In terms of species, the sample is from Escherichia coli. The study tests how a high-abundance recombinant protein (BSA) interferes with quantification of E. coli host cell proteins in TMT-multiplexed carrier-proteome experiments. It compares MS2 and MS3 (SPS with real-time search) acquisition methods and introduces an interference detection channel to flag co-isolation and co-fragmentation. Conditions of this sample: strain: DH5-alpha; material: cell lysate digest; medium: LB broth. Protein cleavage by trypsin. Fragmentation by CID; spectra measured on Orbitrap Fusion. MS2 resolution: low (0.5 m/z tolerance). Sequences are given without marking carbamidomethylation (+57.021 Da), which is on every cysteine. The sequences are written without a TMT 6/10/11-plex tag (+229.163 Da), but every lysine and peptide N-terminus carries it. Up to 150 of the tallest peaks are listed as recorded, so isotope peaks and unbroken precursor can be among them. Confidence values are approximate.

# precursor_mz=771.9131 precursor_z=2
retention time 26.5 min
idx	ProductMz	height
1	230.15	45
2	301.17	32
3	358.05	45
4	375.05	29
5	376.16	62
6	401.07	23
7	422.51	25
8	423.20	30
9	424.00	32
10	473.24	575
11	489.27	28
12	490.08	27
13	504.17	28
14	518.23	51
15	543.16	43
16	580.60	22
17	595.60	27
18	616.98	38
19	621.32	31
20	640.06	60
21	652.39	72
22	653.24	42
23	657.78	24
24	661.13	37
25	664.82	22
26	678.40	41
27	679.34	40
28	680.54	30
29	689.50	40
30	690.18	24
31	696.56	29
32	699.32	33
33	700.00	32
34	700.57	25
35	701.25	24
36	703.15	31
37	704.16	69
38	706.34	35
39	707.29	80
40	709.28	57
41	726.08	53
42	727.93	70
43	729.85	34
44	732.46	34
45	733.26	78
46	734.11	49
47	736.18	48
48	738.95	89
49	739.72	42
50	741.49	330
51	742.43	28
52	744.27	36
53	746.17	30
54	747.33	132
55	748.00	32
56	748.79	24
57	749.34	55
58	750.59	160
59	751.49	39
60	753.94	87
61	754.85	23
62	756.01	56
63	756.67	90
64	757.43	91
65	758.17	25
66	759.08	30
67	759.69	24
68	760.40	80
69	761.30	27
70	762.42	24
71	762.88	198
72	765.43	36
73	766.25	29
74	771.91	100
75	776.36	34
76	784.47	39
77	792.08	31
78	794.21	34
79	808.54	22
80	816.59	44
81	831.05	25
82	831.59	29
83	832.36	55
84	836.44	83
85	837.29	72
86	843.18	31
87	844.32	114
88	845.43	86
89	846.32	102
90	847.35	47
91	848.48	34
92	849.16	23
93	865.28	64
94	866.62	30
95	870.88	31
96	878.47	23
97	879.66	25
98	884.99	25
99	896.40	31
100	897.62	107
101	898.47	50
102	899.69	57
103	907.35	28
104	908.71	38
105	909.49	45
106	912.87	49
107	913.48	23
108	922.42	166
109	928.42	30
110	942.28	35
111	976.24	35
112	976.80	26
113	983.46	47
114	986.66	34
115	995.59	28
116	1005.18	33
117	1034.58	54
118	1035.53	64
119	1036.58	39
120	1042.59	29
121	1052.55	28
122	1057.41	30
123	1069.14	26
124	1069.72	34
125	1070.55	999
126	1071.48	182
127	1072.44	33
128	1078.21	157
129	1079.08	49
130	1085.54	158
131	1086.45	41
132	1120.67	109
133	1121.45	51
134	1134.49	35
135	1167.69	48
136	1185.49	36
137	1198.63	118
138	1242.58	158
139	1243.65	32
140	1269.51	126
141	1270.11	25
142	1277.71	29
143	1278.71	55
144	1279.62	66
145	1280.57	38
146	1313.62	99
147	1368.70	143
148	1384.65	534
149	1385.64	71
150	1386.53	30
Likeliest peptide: AGDSFSAGYLAVR
Confidence: 0.99
Other possibilities: n/a
Chemical formula: C66[13C]4H108N17[15N]O21
Cleavages seen: 9 of 12
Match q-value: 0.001
Protein match: 2-dehydro-3-deoxygluconokinase (kdgK, P37647)
Residues: 262-274
Organism: Escherichia coli
Measured neutral mass: 1541.812 Da
Explained peaks:
b_1 301.17
b_3 473.24
y_5 621.32
y_6 678.40
b_5 707.29
p-H2O(2+) 762.88
b_6-H2O 776.36
y_8 836.44
b_8 922.42
y_10-H2O 1052.55
y_10 1070.55
y_10 M+1 1071.48
b_9 1085.54
b_9 M+1 1086.45
b_10 1198.63
y_12 1242.58
y_12 M+1 1243.65
b_11 1269.51
b_12 1368.70